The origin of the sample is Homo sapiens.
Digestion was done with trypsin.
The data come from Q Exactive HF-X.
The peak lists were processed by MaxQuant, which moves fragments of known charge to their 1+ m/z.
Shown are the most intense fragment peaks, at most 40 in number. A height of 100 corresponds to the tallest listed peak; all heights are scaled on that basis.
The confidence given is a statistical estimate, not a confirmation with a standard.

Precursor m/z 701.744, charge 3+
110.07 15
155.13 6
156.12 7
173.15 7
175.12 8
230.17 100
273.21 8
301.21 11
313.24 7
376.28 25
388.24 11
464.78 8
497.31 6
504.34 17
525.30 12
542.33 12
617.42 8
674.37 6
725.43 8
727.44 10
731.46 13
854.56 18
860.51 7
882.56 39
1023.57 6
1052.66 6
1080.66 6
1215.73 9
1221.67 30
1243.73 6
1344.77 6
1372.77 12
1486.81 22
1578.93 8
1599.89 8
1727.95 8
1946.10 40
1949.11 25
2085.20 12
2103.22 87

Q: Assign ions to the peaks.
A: {"376.28": "y1 +K[+229.1629]", "504.34": "y2 +Q", "617.42": "y3 +L", "731.46": "y4 +N", "860.51": "y5 +E", "1023.57": "y6 +Y", "1221.67": "y8 +PT", "1578.93": "y9 +K[+229.1629]", "301.21": "b1 +[+229.1629]-A", "388.24": "b2 +S", "525.30": "b3 +H", "882.56": "b4 +K[+229.1629]", "1080.66": "b6 +PT", "1243.73": "b7 +Y", "1372.77": "b8 +E", "1486.81": "b9 +N", "1599.89": "b10 +L", "1727.95": "b11 +Q", "273.21": "a1", "497.31": "a3", "854.56": "a4", "1052.66": "a6", "1215.73": "a7", "1344.77": "a8", "2103.22": "prec", "110.07": "imm(H)", "230.17": "whole tag"}

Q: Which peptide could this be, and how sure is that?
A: [+229.1629]-ASHK[+229.1629]PTYENLQK[+229.1629]
ID confidence: confident, 99%

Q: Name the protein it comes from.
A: ADP-ribose glycohydrolase OARD1 (OARD1, Q9Y530), residues 87 to 98.